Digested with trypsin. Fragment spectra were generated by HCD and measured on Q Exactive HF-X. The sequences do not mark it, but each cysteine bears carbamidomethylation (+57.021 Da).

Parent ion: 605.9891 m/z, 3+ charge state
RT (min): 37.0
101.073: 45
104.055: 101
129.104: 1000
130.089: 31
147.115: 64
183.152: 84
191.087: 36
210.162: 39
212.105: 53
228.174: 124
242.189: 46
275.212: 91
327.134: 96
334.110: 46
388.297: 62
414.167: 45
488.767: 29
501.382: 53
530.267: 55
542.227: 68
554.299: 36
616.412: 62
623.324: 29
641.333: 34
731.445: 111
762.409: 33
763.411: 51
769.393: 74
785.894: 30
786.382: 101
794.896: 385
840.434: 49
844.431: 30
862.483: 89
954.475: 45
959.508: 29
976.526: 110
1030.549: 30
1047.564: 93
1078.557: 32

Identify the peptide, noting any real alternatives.
1. KVPNDSQANMDDILKK - 99%

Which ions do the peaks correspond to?
147.115 → y(1) +K
275.212 → y(2) +K
388.297 → y(3) +L
501.382 → y(4) +I
616.412 → y(5) +D
731.445 → y(6) +D
862.483 → y(7) +M
976.526 → y(8) +N
488.767 → y(8)++
1047.564 → y(9) +A
794.896 → y(14)++
530.267 → y(14)+++
844.431 → y(15)++ +V
228.174 → b(2) +KV
554.299 → b(5) +PND
641.333 → b(6) +S
769.393 → b(7) +Q
840.434 → b(8) +A
954.475 → b(9) +N
129.104 → y(1)-H2O
130.089 → y(1)-NH3
959.508 → y(8)-NH3
785.894 → y(14)-H2O++
786.382 → y(14)-NH3++
210.162 → b(2)-H2O
623.324 → b(6)-H2O
212.105 → int. PN
242.189 → int. LK
327.134 → int. PND
414.167 → int. PNDS
542.227 → int. PNDSQ
101.073 → immonium Q
104.055 → immonium M